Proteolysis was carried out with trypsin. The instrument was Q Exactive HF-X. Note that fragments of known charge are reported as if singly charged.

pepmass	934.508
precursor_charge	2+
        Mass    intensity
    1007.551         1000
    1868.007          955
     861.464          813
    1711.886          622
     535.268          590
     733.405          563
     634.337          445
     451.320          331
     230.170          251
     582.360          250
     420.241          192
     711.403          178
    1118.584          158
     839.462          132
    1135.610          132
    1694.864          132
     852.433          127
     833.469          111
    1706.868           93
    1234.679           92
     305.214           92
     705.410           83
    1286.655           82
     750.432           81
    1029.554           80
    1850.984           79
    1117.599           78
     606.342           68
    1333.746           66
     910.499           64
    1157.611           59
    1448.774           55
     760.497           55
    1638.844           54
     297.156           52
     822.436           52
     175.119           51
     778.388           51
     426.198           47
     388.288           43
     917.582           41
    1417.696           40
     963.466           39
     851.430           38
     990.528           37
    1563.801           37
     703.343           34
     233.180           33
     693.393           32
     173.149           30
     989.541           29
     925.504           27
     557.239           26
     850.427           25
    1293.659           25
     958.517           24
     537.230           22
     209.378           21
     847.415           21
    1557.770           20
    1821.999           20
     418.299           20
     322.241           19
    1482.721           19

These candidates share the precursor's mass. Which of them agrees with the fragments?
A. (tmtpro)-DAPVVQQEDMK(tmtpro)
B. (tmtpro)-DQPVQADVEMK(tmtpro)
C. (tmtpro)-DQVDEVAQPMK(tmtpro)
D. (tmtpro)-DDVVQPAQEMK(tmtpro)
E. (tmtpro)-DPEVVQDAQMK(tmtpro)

Answer: D

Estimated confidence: 99%
Fragment matches:
| m/z | ion |
|---|---|
| 297.156 | int. QPA |
| 305.214 | whole tag |
| 420.241 | b1 |
| 426.198 | int. PAQE |
| 451.320 | y1 |
| 535.268 | b2 |
| 557.239 | int. PAQEM |
| 582.360 | y2 |
| 606.342 | a3 |
| 634.337 | b3 |
| 693.393 | y3-H2O |
| 705.410 | a4 |
| 711.403 | y3 |
| 733.405 | b4 |
| 822.436 | y4-NH3 |
| 833.469 | a5 |
| 839.462 | y4 |
| 861.464 | b5 |
| 910.499 | y5 |
| 925.504 | precursor-H2O^2+ |
| 958.517 | b6 |
| 989.541 | y6-H2O |
| 990.528 | y6-NH3 |
| 1007.551 | y6 |
| 1029.554 | b7 |
| 1117.599 | y7-H2O |
| 1118.584 | y7-NH3 |
| 1135.610 | y7 |
| 1157.611 | b8 |
| 1234.679 | y8 |
| 1286.655 | b9 |
| 1333.746 | y9 |
| 1417.696 | b10 |
| 1448.774 | y10 |
| 1868.007 | precursor |